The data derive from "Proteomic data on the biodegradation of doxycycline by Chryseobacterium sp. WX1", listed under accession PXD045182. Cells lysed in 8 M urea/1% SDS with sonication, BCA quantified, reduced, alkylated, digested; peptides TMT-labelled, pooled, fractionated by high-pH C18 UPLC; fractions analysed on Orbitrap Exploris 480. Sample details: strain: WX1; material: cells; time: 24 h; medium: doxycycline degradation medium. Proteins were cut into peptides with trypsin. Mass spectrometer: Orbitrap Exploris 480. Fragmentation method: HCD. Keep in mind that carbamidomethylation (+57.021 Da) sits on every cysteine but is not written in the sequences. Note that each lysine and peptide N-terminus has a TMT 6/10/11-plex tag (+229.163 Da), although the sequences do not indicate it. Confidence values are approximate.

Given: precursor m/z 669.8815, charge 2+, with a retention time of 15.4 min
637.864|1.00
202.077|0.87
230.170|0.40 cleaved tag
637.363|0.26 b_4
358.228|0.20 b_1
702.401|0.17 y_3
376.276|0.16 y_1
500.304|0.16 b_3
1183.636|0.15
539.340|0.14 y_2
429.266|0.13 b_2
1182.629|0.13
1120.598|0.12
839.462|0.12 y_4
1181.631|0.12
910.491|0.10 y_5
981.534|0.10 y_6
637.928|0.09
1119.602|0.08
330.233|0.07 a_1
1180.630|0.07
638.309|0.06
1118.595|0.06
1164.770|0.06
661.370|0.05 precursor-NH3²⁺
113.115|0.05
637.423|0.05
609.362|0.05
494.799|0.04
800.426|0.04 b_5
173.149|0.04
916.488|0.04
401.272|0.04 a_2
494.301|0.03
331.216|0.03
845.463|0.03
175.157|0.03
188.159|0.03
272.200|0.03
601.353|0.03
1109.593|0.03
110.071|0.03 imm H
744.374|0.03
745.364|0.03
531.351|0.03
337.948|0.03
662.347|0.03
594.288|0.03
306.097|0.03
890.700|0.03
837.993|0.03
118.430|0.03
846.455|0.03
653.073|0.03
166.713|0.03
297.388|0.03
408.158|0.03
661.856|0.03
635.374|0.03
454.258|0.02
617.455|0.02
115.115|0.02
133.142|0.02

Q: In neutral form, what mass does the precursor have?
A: Evaluating 2 × (m/z − 1.00728) gives 1337.748 Da.

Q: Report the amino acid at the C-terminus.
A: Lysine (K).

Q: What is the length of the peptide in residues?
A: 7 amino acid residues.

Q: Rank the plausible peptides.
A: QAAHYYK
Match probability: 0.99
Next best: nothing close